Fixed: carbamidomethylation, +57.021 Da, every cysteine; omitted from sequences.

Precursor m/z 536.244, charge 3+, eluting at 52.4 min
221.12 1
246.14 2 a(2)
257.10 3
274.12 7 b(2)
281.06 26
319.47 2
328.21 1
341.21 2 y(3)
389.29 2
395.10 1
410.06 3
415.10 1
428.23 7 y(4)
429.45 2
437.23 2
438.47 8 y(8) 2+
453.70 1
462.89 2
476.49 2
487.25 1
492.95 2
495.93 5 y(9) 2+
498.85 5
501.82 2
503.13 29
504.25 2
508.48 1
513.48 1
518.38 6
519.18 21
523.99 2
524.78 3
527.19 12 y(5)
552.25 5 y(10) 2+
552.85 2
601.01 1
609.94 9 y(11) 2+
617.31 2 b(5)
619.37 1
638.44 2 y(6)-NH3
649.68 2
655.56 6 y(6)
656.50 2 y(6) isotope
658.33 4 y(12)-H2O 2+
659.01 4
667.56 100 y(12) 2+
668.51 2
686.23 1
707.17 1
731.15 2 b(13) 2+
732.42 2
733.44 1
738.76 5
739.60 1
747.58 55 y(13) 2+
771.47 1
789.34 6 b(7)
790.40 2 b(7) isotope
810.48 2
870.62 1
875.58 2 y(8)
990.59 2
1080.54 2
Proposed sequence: LCDDLDGYQVSGHK
Conf.: 99%
Elemental formula: C67H103N19O25S
Calculated mass: 1605.7093 Da
Cleavages seen: 12 of 13
Protein: Zinc-specific metallo-regulatory protein (zur, P54479)
Observed mass: 1605.710 Da
Residues whose order the peaks leave open: G12-H13

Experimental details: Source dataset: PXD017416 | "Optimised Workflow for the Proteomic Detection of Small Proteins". Sample organism: Bacillus subtilis subsp. subtilis str. 168. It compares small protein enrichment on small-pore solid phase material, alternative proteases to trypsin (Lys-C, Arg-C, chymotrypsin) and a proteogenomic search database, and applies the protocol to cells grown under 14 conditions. Experimental condition: strain: 168 trp+; material: cells; extract: trypsin digest; method: LTQ Orbitrap Elite, CID. Digestion enzyme: trypsin. Fragmentation mode: CID. Fragment m/z values are accurate only to about 0.5.